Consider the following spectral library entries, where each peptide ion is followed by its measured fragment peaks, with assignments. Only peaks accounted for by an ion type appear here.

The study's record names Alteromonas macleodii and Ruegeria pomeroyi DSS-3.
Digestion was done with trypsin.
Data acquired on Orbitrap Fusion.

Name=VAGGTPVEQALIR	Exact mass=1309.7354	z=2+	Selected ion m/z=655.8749
m/z	norm. int.	ion
158.0922	0.03	y1-17
159.0761	0.03	int GT
169.1334	0.09	int PV-28
171.1125	0.17	b2
175.1187	0.14	y1
181.0967	0.02	int TP-18
185.1280	0.02	int AL
186.0874	0.03	int AGG
197.1285	0.06	int PV
198.0871	0.05	int GGT-18
199.1070	0.01	int TP
216.0976	0.06	int GGT
228.1335	0.05	b3
285.1560	0.04	b4
287.1348	0.08	int AGGT
288.2027	0.04	y2
313.1862	0.02	int QAL
326.1719	0.02	int PVE
358.2088	0.05	a5
368.1921	0.11	b5-18
386.2026	0.03	b5
401.2872	0.04	y3
454.2268	0.02	int PVEQ
463.2765	0.22	y8^2
465.2441	0.02	b6-18
472.3243	0.06	y4
504.7945	0.07	y9-18^2
513.7990	0.02	y9^2
525.2636	0.02	int PVEQA
533.3069	0.04	y10-18^2
561.8157	0.04	y11-18^2
583.3612	0.01	y5-17
597.3381	0.04	y12-18^2
600.3821	0.12	y5
646.8655	0.02	p-18^2
711.4122	0.02	y6-18
712.3956	0.02	y6-17
729.4251	0.23	y6
828.4928	0.13	y7
908.5212	0.02	y8-17
925.5450	1.00	y8
1026.5979	0.04	y9
1083.6141	0.04	y10
1122.6313	0.04	y11-18
1140.6366	0.21	y11
1211.6680	0.05	y12
Confidence in the match: secure

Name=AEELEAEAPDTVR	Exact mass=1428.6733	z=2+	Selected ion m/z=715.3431
m/z	norm. int.	ion
158.0925	0.03	y1-17
169.0971	0.10	int AP
173.0920	0.42	a2
175.1189	0.33	y1
183.0769	0.04	b2-18
201.0868	1.00	b2
213.0872	0.03	int PD
215.1388	0.41	int EL-28
225.1231	0.17	int EL-18
241.0819	0.05	int EE-18
243.1336	0.28	int EL
259.0923	0.12	int EE
272.1251	0.06	int AEA
274.1876	0.05	y2
312.1186	0.11	b3-18
314.1351	0.04	int PDT
314.1719	0.17	int LEA
330.1292	0.76	b3
354.1657	0.20	int EEL-18
372.1761	0.16	int EEL
375.2345	0.32	y3
401.1661	0.08	int EAEA
415.2203	0.05	a4
425.2022	0.08	b4-18
443.2135	0.12	b4
554.2468	0.04	b5-18
570.2903	0.08	y5-17
572.2516	0.03	b5
587.3141	0.58	y5
658.3511	0.72	y6
769.3837	0.07	y7-18
787.3942	0.53	y7
840.4250	0.04	y8-18
858.4314	0.99	y8
969.4629	0.13	y9-18
987.4728	0.71	y9
1100.5581	0.26	y10
1211.5981	0.03	y11-18
1229.5984	0.10	y11
Confidence in the match: secure